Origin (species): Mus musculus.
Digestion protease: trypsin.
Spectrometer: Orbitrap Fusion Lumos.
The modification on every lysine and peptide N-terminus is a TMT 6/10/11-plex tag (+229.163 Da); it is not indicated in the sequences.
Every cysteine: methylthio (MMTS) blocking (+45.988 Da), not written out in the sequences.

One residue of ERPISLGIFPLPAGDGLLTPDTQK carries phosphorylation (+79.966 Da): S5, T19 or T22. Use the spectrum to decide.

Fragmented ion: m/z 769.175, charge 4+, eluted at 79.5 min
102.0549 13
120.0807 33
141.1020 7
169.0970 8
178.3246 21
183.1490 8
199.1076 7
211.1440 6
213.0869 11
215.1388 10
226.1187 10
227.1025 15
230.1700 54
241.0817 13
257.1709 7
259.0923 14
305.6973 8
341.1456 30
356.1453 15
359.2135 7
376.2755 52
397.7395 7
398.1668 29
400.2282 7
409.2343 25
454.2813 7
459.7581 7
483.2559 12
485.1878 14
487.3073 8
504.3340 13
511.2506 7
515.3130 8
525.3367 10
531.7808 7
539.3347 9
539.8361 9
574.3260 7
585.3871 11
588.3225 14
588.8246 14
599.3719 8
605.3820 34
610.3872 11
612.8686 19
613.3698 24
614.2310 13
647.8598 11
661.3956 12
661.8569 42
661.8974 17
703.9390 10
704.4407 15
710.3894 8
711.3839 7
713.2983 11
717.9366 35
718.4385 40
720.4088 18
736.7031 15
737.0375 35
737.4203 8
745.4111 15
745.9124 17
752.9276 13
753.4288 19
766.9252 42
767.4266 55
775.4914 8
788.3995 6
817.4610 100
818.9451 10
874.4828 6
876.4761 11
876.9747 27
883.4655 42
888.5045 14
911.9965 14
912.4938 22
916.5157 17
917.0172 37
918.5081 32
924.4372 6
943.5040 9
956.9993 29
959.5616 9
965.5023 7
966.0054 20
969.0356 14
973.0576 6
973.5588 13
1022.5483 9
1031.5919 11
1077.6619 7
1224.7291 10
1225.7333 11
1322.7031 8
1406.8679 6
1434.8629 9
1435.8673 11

The modification must be on S5, not on T19, to fit b_9^2+ at 661.8569, b_11^2+ at 766.9252 and y_6 at 918.5081. Supporting ion data: b_9^2+ at 661.8569, b_11^2+ at 766.9252 and y_5 at 817.4610. Fit: S5, not T22. The residue carrying it is S5: ERPIS(+79.97)LGIFPLPAGDGLLTPDTQK.

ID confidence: very high
Peak identities: y_1 +K (376.2755), y_2 +Q (504.3340), y_3 +T (605.3820), y_4 +D (720.4088), y_5 +P (817.4610), y_5^2+ (409.2343), y_6 +T (918.5081), y_6^2+ (459.7581), y_7 +L (1031.5919), b_1 +E (359.2135), b_2 +R (515.3130), b_7^2+ (531.7808), b_8^2+ +I (588.3225), b_9 +F (1322.7031), b_9^2+ (661.8569), b_10^2+ +P (710.3894), b_11^2+ +L (766.9252), b_16^2+ (965.5023), y_2-NH3 (487.3073), y_5-H2O^2+ (400.2282), b_5-H3PO4^2+ (397.7395), b_6-H3PO4^2+ (454.2813), b_8-H3PO4 (1077.6619), b_8-H3PO4^2+ (539.3347), b_9-H3PO4 (1224.7291), b_9-H3PO4^2+ (612.8686), b_10-H3PO4^2+ (661.3956), b_11-H3PO4 (1434.8629), b_11-H3PO4^2+ (717.9366), b_16-H3PO4^2+ (916.5157), b_16-NH3^2+ (956.9993), b_17-H3PO4^2+ (973.0576), PA-CO internal (141.1020), PA internal (169.0970), PI-CO internal (183.1490), TP internal (199.1076), PI internal (211.1440), PD internal (213.0869), LT internal (215.1388), PAG internal (226.1187), PAGD internal (341.1456), PAGDG internal (398.1668), PAGDGL internal (511.2506), imm E (102.0549), imm F (120.0807), whole tag (230.1700), b_8-H3PO4^2+ 13C (539.8361), b_8^2+ 13C (588.8246), b_9-H3PO4^2+ 13C (613.3698), b_10-H3PO4^2+ 13C (661.8974), b_11-H3PO4^2+ 13C (718.4385), b_11^2+ 13C (767.4266), b_16-H3PO4^2+ 13C (917.0172), b_17-H3PO4^2+ 13C (973.5588), b_9-H3PO4 13C (1225.7333), b_11-H3PO4 13C (1435.8673)